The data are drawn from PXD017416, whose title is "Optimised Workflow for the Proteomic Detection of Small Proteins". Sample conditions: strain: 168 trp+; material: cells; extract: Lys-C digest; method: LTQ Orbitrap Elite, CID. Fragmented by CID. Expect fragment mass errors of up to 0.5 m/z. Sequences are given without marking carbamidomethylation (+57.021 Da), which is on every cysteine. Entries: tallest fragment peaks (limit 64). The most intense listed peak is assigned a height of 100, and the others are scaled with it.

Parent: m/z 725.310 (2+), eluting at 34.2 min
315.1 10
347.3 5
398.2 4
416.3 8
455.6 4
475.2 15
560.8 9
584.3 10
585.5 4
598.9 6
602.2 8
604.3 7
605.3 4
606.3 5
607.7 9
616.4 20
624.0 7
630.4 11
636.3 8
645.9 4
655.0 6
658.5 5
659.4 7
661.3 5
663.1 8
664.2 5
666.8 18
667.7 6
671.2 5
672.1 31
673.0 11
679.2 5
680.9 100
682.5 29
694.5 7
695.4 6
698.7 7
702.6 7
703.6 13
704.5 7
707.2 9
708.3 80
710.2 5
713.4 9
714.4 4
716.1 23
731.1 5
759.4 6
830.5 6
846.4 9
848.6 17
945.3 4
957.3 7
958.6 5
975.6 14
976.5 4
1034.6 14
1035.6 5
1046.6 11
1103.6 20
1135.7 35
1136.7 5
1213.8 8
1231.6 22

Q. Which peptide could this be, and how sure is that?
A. NAETWEDEKQEA
Estimated confidence: 0.99

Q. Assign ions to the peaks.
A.
347.3: y3
475.2: y4
604.3: y5
848.6: y7
1034.6: y8
1135.7: y9
315.1: b3
416.3: b4
602.2: b5
846.4: b7
975.6: b8
1103.6: b9
1231.6: b10
616.4: b10++
680.9: b11++
830.5: y7-H2O
398.2: b4-H2O
584.3: b5-H2O
713.4: b6-H2O
672.1: b11-H2O++
976.5: b8 isotope
1035.6: y8 isotope
1136.7: y9 isotope

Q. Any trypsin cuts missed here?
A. 1 missed: after K9.

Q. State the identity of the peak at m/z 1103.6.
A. At m/z 1103.6 the ion is b9, which denotes the first 9 residues (NAETWEDEK), charge 1+.

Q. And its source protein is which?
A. Amino-acid carrier protein AlsT (alsT, Q45068), residues 454 to 465.

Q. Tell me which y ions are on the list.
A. y3, y4, y5, y7, y8 and y9.